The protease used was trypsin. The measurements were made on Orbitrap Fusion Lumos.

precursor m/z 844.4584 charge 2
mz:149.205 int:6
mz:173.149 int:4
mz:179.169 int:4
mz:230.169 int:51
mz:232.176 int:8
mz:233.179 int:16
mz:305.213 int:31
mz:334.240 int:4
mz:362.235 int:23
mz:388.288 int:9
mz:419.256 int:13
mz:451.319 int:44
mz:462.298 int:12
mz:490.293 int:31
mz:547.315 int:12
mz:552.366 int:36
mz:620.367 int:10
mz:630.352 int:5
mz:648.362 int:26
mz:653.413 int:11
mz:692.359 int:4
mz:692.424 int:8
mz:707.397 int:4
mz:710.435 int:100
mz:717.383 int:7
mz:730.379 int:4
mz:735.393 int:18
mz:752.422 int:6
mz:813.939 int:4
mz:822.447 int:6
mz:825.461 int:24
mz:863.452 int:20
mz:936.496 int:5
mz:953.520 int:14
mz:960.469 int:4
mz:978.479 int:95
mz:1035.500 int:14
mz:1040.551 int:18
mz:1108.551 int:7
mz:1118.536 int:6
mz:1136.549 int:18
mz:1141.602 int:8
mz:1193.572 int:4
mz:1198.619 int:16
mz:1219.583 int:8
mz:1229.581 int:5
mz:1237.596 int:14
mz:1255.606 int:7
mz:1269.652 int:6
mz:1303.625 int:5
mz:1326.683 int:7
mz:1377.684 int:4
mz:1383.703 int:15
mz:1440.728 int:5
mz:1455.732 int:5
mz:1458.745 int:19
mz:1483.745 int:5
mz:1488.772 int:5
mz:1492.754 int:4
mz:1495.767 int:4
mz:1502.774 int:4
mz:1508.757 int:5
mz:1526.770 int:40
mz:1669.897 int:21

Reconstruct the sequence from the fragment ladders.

Neutral precursor mass: 1686.902 Da, from m/z 844.4584 at charge 2+.

y series, reading in from the C-terminus, initial value water plus a proton (19.018):
y1 451.319: +432.301 = K(+304.21)
y2 552.366: +101.047 = T
y3 653.413: +101.047 = T
y4 710.435: +57.022 = G
y5 825.461: +115.026 = D
y6 953.520: +128.059 = Q
y7 1040.551: +87.031 = S
y8 1141.602: +101.051 = T
y9 1198.619: +57.017 = G
y10 1269.652: +71.033 = A
y11 1326.683: +57.031 = G
Gap between the last y ion and the whole peptide (MH+): 361.23 = G with the terminal +304.21

For the b series, read from the N-terminus and start from a proton (1.007):
b1 362.235: +361.228 = G with the terminal +304.21
b2 419.256: +57.021 = G
b3 490.293: +71.037 = A
b4 547.315: +57.022 = G
b5 648.362: +101.047 = T
b6 735.393: +87.031 = S
b7 863.452: +128.059 = Q
b8 978.479: +115.027 = D
b9 1035.500: +57.021 = G
b10 1136.549: +101.049 = T
b11 1237.596: +101.047 = T
Whole peptide (MH+, less water) minus the last b ion: 432.30 = K(+304.21)

Match = [TMTpro]-GGAGTSQDGTTK[TMTpro], mass (calc.) = 1686.903 Da.

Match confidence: 99%
Fragment assignments: 305.213 = whole tag, 334.240 = a1, 362.235 = b1, 419.256 = b2, 451.319 = y1, 462.298 = a3, 490.293 = b3, 547.315 = b4, 552.366 = y2, 620.367 = a5, 630.352 = b5-H2O, 648.362 = b5, 653.413 = y3, 692.424 = y4-H2O, 707.397 = a6, 710.435 = y4, 717.383 = b6-H2O, 735.393 = b6, 825.461 = y5, 863.452 = b7, 936.496 = y6-NH3, 953.520 = y6, 960.469 = b8-H2O, 978.479 = b8, 1035.500 = b9, 1040.551 = y7, 1108.551 = a10, 1118.536 = b10-H2O, 1136.549 = b10, 1141.602 = y8, 1198.619 = y9, 1219.583 = b11-H2O, 1237.596 = b11, 1269.652 = y10, 1326.683 = y11